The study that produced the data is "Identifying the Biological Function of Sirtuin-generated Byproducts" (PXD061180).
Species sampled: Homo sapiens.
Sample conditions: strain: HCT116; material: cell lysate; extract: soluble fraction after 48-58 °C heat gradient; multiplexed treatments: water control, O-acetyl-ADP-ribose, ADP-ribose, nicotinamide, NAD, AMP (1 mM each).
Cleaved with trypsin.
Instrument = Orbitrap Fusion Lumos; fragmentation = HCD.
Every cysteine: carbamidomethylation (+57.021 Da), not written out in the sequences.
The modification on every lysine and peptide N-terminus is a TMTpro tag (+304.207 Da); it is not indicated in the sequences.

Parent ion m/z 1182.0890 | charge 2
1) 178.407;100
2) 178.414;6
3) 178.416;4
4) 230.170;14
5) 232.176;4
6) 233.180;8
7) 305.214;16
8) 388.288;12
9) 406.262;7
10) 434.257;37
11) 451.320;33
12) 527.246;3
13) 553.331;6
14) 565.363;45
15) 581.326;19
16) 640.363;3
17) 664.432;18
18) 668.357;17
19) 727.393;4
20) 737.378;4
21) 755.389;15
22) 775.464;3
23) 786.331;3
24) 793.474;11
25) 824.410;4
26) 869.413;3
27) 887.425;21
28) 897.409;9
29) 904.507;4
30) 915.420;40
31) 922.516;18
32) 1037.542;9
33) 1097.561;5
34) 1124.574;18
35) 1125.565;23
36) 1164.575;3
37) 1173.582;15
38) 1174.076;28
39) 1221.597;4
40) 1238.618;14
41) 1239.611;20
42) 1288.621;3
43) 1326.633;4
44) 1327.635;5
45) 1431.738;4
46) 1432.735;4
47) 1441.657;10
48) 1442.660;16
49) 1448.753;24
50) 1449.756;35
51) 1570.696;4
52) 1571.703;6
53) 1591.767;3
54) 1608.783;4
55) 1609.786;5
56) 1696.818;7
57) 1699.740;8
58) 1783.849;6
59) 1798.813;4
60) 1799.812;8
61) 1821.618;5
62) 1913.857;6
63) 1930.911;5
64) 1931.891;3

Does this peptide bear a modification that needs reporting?
None.

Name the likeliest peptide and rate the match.
EFSSCPLNSDEEVNK - 99%

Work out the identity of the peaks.
305.21  cleaved tag
406.26  a1
434.26  b1
451.32  y1
527.25  internal PLNSD
553.33  a2
565.36  y2
581.33  b2
640.36  a3
664.43  y3
668.36  b3
727.39  a4
737.38  b4-H2O
755.39  b4
775.46  y4-H2O
793.47  y4
887.43  a5
897.41  b5-H2O
904.51  y5-H2O
915.42  b5
922.52  y5
1037.54  y6
1097.56  a7
1124.57  y7
1125.57  b7
1173.58  precursor-NH3++
1174.08  precursor-NH3++ isotope
1221.60  b8-H2O
1238.62  y8
1239.61  y8 isotope
1326.63  b9
1327.64  b9 isotope
1431.74  y10-NH3
1432.74  y10-NH3 isotope
1441.66  b10
1442.66  b10 isotope
1448.75  y10
1449.76  y10 isotope
1570.70  b11
1571.70  b11 isotope
1591.77  y11-NH3
1608.78  y11
1609.79  y11 isotope
1699.74  b12
1798.81  b13
1799.81  b13 isotope

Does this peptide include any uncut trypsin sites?
No site was missed.